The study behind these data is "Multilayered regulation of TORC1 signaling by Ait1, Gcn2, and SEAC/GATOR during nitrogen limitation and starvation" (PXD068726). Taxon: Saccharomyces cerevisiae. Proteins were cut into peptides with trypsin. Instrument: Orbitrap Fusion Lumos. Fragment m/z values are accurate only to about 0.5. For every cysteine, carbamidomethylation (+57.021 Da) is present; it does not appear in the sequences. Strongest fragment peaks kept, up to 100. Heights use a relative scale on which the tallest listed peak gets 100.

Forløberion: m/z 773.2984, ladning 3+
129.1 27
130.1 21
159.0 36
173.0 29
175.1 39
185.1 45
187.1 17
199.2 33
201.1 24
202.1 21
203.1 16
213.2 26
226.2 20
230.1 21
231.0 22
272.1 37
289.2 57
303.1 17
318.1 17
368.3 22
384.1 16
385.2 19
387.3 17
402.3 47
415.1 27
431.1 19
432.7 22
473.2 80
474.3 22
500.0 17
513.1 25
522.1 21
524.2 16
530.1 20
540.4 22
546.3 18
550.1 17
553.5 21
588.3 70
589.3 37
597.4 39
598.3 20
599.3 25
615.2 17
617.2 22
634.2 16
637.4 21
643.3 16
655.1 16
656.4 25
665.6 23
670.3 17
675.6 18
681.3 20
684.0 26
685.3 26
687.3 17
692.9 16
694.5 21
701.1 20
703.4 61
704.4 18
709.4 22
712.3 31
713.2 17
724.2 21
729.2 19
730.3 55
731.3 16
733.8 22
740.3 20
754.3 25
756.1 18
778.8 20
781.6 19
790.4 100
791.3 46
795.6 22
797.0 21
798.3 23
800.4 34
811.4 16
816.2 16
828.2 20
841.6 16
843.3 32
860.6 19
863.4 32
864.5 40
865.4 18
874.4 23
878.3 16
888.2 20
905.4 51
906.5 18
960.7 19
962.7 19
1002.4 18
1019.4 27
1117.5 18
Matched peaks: 175.1 is y1; 289.2 is y2; 402.3 is y3; 473.2 is y4; 588.3 is y5; 703.4 is y6; 790.4 is y7; 905.4 is y8; 1019.4 is y9; 201.1 is b2; 431.1 is b4; 828.2 is b7; 272.1 is y2-17; 685.3 is y6-18; 730.3 is b7-98; 843.3 is b8-98; 874.4 is b16-98(2+); 474.3 is y4+i; 704.4 is y6+i; 731.3 is b7-98+i; 791.3 is y7+i; 906.5 is y8+i
Shortlist:
* LSDDDS(ph)DIENDNDSDDAINR	95%
Chemical formula: C85H133N26O48P; Monoisotopic mass: 2316.8503 Da; Mass error: +9.9 ppm; Share of listed intensity explained: 34%; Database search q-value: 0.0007; From protein: GSY2-interacting protein PIG2 (PIG2, P40187); Location: 291-310; Neutral mass: 2316.873 Da; Order not shown by the fragments: L1-S2, D5-D7, I8-D11